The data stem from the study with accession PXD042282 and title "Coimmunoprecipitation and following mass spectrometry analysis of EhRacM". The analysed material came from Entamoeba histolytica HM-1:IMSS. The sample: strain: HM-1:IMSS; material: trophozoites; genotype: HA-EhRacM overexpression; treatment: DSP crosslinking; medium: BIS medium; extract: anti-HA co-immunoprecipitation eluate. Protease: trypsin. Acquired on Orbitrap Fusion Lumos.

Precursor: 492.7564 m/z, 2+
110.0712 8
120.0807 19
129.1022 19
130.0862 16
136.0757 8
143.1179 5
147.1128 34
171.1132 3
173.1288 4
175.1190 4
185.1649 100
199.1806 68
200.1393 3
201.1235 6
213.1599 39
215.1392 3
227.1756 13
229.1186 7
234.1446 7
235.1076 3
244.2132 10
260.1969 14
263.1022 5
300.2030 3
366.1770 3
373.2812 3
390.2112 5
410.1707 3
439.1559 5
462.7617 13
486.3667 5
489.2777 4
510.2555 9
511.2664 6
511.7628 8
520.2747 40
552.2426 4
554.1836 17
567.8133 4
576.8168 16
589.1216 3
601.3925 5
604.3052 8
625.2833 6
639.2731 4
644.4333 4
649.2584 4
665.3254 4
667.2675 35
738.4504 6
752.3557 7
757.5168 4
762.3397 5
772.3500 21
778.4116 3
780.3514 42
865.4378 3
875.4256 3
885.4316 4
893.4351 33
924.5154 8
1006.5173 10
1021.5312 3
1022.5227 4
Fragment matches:
Imm-F: 120.0807
y1-H2O: 129.1022
y1-NH3: 130.0862
y1: 147.1128
a2: 185.1649
b2: 213.1599
y2: 234.1446
FDF internal: 410.1707
y4: 510.2555
y5: 625.2833
y6: 772.3500
y7: 885.4316
Top candidate: VLFDFESK [0.99]
Formula: C47H69N9O14
Organism: Entamoeba histolytica
Neutral mass: 983.498 Da
Order taken from the database: F5-E6